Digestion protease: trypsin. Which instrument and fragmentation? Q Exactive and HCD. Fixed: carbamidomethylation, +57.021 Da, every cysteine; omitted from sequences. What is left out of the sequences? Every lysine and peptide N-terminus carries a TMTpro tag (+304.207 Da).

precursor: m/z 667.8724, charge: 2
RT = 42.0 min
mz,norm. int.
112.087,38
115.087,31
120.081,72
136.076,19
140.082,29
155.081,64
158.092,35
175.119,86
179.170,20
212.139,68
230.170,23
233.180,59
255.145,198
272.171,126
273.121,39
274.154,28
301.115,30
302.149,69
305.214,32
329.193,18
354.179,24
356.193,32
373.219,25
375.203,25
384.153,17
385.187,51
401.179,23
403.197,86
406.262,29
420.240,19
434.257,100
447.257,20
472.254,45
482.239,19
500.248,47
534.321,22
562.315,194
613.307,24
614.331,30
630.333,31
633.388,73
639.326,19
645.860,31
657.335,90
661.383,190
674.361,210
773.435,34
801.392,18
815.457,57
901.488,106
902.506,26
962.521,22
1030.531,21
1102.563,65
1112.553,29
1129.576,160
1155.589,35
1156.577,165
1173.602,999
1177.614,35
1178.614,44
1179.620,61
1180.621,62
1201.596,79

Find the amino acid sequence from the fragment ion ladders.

Taking the precursor at m/z 667.8724 with its charge of 2+, we get a neutral mass of 1333.730 Da.

Starting from water plus a proton (19.018), the y series reads from the C-terminus:
y1 175.119: +156.101 = R
y2 272.171: +97.052 = P
y3 373.219: +101.048 = T
y(n) 674.361: +301.142 = unidentified residues
y(n) 773.435: +99.074 = V
y(n) 901.488: +128.053 = Q
Difference between MH+ and the last y ion: 433.25 = E with the terminal +304.21

In the b series, reading runs from the N-terminus and begins at a proton (1.007):
b1 434.257: +433.250 = E with the terminal +304.21
b2 562.315: +128.058 = Q
b3 661.383: +99.068 = V
b5 815.457: +154.074 = a gap that could be G + P
b6 962.521: +147.064 = F
Remaining mass between the last b ion and MH+ - H2O: 354.21 = unidentified residues

Putting the steps together: EQV[154.074]FTPR. This is not a full sequence.

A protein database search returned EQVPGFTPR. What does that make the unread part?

154.074 Da is PG, whose residues add up to 154.074.
Whole peptide: calculated 1333.731 Da, measured 1333.730.

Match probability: 0.99
Ions assigned:
112.087  Imm-R-NH3
120.081  Imm-F
158.092  y1-NH3
175.119  y1
255.145  y2-NH3
272.171  y2
302.149  internal PGF
305.214  whole tag
356.193  y3-NH3
373.219  y3
403.197  internal PGFT
406.262  a1
434.257  b1
500.248  internal PGFTP
534.321  a2
562.315  b2
633.388  a3
657.335  y6-NH3
661.383  b3
674.361  y6
773.435  y7
815.457  b5
901.488  y8
962.521  b6